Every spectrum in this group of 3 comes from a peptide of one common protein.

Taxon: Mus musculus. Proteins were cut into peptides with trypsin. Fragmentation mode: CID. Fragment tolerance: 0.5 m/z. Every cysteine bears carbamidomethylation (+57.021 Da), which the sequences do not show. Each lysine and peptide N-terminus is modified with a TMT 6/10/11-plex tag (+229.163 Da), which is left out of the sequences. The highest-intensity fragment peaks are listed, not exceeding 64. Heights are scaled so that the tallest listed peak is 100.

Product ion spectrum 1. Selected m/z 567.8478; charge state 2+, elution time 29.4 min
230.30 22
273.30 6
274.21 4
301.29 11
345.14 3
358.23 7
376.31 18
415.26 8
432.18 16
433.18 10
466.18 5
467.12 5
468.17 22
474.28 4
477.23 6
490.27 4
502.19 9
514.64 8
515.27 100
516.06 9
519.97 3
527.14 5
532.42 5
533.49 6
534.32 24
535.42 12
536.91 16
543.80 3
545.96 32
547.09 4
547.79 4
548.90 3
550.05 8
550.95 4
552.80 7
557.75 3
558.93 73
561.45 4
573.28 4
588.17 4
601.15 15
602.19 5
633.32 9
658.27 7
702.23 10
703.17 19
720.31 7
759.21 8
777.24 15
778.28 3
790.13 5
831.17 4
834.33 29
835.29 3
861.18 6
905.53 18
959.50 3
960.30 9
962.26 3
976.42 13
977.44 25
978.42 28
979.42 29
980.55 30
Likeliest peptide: AGGSVGTK
Confidence: 99%
Peaks accounted for: b1 = 301.29, y1 = 376.31, b3 = 415.26, y2 = 477.23, b4 = 502.19, y3 = 534.32, p-H2O^2 = 558.93, a5 = 573.28, b5 = 601.15, b5 isotope = 602.19, y4 = 633.32, b6 = 658.27, y5 = 720.31, y6 = 777.24, y6 isotope = 778.28, y7 = 834.33, y7 isotope = 835.29

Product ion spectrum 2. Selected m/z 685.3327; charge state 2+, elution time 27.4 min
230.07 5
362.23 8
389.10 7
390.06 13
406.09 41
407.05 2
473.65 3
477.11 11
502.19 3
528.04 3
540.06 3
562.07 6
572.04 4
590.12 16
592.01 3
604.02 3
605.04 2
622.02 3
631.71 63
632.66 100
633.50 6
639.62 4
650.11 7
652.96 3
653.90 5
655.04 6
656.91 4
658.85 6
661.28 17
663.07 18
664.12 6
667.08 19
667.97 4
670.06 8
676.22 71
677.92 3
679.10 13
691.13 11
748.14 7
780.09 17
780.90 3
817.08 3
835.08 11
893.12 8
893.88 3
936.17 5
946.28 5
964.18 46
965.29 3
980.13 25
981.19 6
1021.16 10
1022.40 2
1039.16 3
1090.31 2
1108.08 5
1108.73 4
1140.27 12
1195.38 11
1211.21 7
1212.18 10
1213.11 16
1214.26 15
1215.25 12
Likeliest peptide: CSLTGSEGSSR
Confidence: 99%
Peaks accounted for: y4-NH3 = 389.10, b1 = 390.06, y4 = 406.09, y4 isotope = 407.05, b2 = 477.11, a3 = 562.07, b3-H2O = 572.04, b3 = 590.12, y6-H2O = 604.02, y6 = 622.02, a4 = 663.07, p-H2O^2 = 676.22, y7 = 679.10, b4 = 691.13, b5 = 748.14, y8 = 780.09, y8 isotope = 780.90, b6-H2O = 817.08, b6 = 835.08, y9 = 893.12, b7-H2O = 946.28, b7 = 964.18, b7 isotope = 965.29, y10 = 980.13, y10 isotope = 981.19, b8 = 1021.16, b9-H2O = 1090.31, b10 = 1195.38

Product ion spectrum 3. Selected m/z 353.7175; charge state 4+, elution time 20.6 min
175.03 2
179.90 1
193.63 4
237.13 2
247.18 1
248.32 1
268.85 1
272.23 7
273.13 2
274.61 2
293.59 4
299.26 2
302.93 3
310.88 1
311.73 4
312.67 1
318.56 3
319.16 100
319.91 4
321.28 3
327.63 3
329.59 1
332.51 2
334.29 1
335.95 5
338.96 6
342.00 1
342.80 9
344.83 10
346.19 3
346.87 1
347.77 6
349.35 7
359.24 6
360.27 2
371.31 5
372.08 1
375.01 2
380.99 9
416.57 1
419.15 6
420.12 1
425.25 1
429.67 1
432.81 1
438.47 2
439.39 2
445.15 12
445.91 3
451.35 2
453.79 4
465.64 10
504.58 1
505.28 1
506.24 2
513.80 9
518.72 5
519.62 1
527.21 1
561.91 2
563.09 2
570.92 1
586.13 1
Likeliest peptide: RPRPLGFSPR
Confidence: 99%
Peaks accounted for: y2 = 272.23, y3 = 359.24, y3 isotope = 360.27, b8^3 = 380.99, b6-H2O^2 or b6-NH3^2 = 445.15, y8^2 = 465.64, y4 = 506.24, y9^2 = 513.80

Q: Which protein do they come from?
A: Probable G-protein coupled receptor 162 (Gpr162, Q3UN16).

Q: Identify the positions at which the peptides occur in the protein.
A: AGGSVGTK (219-226), RPRPLGFSPR (527-536), CSLTGSEGSSR (560-570).

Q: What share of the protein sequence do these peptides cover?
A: Together they cover 29 out of 588 residues (5%).